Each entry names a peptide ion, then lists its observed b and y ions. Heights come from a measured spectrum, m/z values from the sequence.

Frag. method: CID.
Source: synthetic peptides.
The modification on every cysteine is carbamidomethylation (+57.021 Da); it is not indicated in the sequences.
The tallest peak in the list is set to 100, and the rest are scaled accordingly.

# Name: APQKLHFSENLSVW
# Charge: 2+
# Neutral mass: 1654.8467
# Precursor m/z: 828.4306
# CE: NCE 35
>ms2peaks
m_z=726.386 | abundance=100 | label=b13^2+ / m_z=676.852 | abundance=17 | label=b12^2+ / m_z=633.336 | abundance=16 | label=b11^2+ / m_z=675.394 | abundance=13 | label=b6 / m_z=792.912 | abundance=6 | label=y13^2+ / m_z=576.793 | abundance=5 | label=b10^2+ / m_z=1038.537 | abundance=5 | label=b9 / m_z=1118.526 | abundance=5 | label=y9 / m_z=1265.664 | abundance=5 | label=b11 / m_z=618.325 | abundance=4 | label=y5
m_z=538.335 | abundance=3 | label=b5 / m_z=822.462 | abundance=3 | label=b7 / m_z=909.494 | abundance=3 | label=b8 / m_z=981.468 | abundance=3 | label=y8 / m_z=1352.696 | abundance=3 | label=b12 / m_z=304.166 | abundance=2 | label=y2 / m_z=425.251 | abundance=2 | label=b4 / m_z=559.767 | abundance=2 | label=y9^2+ / m_z=744.386 | abundance=2 | label=y12^2+ / m_z=747.367 | abundance=2 | label=y6
m_z=1152.580 | abundance=2 | label=b10 / m_z=1231.611 | abundance=2 | label=y10 / m_z=616.309 | abundance=1 | label=y10^2+ / m_z=680.356 | abundance=1 | label=y11^2+ / m_z=1359.706 | abundance=1 | label=y11

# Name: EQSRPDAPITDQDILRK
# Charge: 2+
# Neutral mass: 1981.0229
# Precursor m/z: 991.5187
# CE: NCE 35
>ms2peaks
m_z=713.321 | abundance=100 | label=b6 / m_z=1269.716 | abundance=80 | label=y11 / m_z=918.466 | abundance=62 | label=b16^2+ / m_z=1210.570 | abundance=53 | label=b11 / m_z=772.468 | abundance=48 | label=y6 / m_z=529.382 | abundance=20 | label=y4 / m_z=1453.655 | abundance=19 | label=b13 / m_z=644.409 | abundance=11 | label=y5 / m_z=784.358 | abundance=9 | label=b7 / m_z=862.968 | abundance=9 | label=y15^2+
m_z=1198.679 | abundance=9 | label=y10 / m_z=1481.796 | abundance=9 | label=y13 / m_z=501.242 | abundance=6 | label=b4 / m_z=887.495 | abundance=3 | label=y7 / m_z=1338.628 | abundance=2 | label=b12

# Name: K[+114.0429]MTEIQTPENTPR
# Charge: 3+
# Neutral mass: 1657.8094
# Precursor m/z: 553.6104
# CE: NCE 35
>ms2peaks
m_z=357.182 | abundance=100 | label=y6^2+ / m_z=713.358 | abundance=92 | label=y6 / m_z=473.737 | abundance=67 | label=b7^2+ / m_z=407.706 | abundance=39 | label=y7^2+ / m_z=423.213 | abundance=25 | label=b6^2+ / m_z=814.405 | abundance=25 | label=y7 / m_z=946.466 | abundance=24 | label=b7 / m_z=717.360 | abundance=21 | label=b5 / m_z=528.278 | abundance=19 | label=y9^2+ / m_z=845.419 | abundance=17 | label=b6
m_z=604.276 | abundance=14 | label=b4 / m_z=374.186 | abundance=11 | label=b2 / m_z=487.262 | abundance=10 | label=y4 / m_z=616.305 | abundance=10 | label=y5 / m_z=471.736 | abundance=8 | label=y8^2+ / m_z=272.172 | abundance=6 | label=y2 / m_z=643.323 | abundance=6 | label=y11^2+ / m_z=694.330 | abundance=6 | label=b11^2+ / m_z=359.184 | abundance=4 | label=b5^2+ / m_z=373.219 | abundance=4 | label=y3
m_z=522.263 | abundance=4 | label=b8^2+ / m_z=586.784 | abundance=4 | label=b9^2+ / m_z=708.843 | abundance=2 | label=y12^2+ / m_z=592.799 | abundance=1 | label=y10^2+ / m_z=742.856 | abundance=1 | label=b12^2+

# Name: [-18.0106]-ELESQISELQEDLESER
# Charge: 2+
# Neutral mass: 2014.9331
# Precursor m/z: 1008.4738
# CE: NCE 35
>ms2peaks
m_z=682.341 | abundance=100 | label=b6 / m_z=1334.607 | abundance=83 | label=y11 / m_z=1118.532 | abundance=63 | label=y9 / m_z=748.347 | abundance=42 | label=y6 / m_z=877.390 | abundance=42 | label=y7 / m_z=1268.600 | abundance=29 | label=b11 / m_z=569.257 | abundance=27 | label=b5 / m_z=831.894 | abundance=26 | label=y14^2+ / m_z=1625.754 | abundance=23 | label=b14 / m_z=391.194 | abundance=22 | label=y3
m_z=1247.575 | abundance=20 | label=y10 / m_z=520.236 | abundance=18 | label=y4 / m_z=633.320 | abundance=15 | label=y5 / m_z=1496.712 | abundance=15 | label=b13 / m_z=1447.691 | abundance=14 | label=y12 / m_z=769.373 | abundance=10 | label=b7 / m_z=1011.499 | abundance=10 | label=b9 / m_z=354.166 | abundance=7 | label=b3 / m_z=1383.627 | abundance=7 | label=b12 / m_z=441.198 | abundance=6 | label=b4
m_z=788.378 | abundance=6 | label=y13^2+ / m_z=896.416 | abundance=6 | label=y15^2+ / m_z=898.415 | abundance=5 | label=b8 / m_z=1139.558 | abundance=4 | label=b10 / m_z=1712.786 | abundance=3 | label=b15 / m_z=304.162 | abundance=2 | label=y2 / m_z=1841.829 | abundance=2 | label=b16